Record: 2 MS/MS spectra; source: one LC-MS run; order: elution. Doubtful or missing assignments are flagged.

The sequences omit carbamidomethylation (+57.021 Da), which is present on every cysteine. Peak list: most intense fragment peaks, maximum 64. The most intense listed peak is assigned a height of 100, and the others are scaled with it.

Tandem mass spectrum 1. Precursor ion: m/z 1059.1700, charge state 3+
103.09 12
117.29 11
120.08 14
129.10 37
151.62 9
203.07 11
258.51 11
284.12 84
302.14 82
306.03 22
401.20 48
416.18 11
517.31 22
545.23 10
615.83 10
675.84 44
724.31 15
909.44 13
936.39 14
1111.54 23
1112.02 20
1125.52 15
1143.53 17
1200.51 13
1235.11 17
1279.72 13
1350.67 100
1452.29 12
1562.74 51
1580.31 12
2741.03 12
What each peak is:
* 517.31 = y4
* 909.44 = y7
* 1125.52 = y9
* 1350.67 = y11
* 675.84 = y11^2
* 1562.74 = y13
* 1143.53 = y19^2
* 203.07 = b2
* 302.14 = b3
* 401.20 = b4
* 284.12 = b3-18
* 724.31 = int PFM(+15.99)AFN
* 120.08 = imm F
Top hit: DSVVLNFNPFM(+15.99)AFNPDPKSEYNDQLTR via the M+1 peak (0.75); DSVVLNFN(+0.98)PFM(+15.99)AFNPDPKSEYNDQLTR (0.05); DSVVLN(+0.98)FNPFM(+15.99)AFNPDPKSEYNDQLTR (0.05)

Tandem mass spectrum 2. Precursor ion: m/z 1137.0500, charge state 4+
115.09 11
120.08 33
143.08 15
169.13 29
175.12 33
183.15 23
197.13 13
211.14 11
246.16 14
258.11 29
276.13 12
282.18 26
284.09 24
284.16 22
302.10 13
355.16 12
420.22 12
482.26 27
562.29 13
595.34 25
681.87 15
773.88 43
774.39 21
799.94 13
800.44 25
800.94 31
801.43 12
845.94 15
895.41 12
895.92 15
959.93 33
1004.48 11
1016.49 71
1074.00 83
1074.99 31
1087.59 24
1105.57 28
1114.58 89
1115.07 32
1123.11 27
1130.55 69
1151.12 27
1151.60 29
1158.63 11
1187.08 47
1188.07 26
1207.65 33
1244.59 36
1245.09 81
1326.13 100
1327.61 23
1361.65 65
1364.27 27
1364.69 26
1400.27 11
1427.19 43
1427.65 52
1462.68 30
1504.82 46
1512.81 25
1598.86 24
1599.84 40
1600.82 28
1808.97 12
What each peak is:
* 175.12 = y1
* 246.16 = y2
* 773.88 = y13^2
* 895.41 = y15^2
* 959.93 = y16^2
* 1016.49 = y17^2
* 1074.00 = y18^2
* 1130.55 = y19^2
* 1187.08 = y20^2
* 1244.59 = y21^2
* 1326.13 = y22^2
* 1361.65 = y23^2
* 1427.19 = y24^2
* 1462.68 = y25^2
* 143.08 = b2
* 258.11 = b3
* 355.16 = b4
* 845.94 = b16^2
* 801.43 = b15-18^2
* 115.09 = a2
* 169.13 = int PV-28
* 183.15 = int PL-28
* 197.13 = int PV
* 211.14 = int PL
* 276.13 = int FQ
* 284.16 = int PVS
* 120.08 = imm F
* 895.92 = y15^2 isotope
* 1245.09 = y21^2 isotope
Top hit: AADPVSPLLHELTFQAMAYDLLDIEQDTYRYETTGLSEAR via the M+2 peak (0.85)

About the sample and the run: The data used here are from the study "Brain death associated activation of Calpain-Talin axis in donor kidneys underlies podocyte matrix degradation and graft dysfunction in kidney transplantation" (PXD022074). Biological source: Homo sapiens. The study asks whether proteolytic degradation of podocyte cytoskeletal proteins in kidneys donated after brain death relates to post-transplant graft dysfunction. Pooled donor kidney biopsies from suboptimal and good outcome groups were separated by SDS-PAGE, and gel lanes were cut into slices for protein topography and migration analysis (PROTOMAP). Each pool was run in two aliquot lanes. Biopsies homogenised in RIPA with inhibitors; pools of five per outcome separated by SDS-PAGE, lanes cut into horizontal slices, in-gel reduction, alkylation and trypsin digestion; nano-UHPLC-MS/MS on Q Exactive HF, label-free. Conditions of this sample: run type: fraction series; material: kidney cortex biopsy, pooled; fraction: gel slice 11. Cleavage enzyme: trypsin. Instrument for these spectra: Q Exactive HF.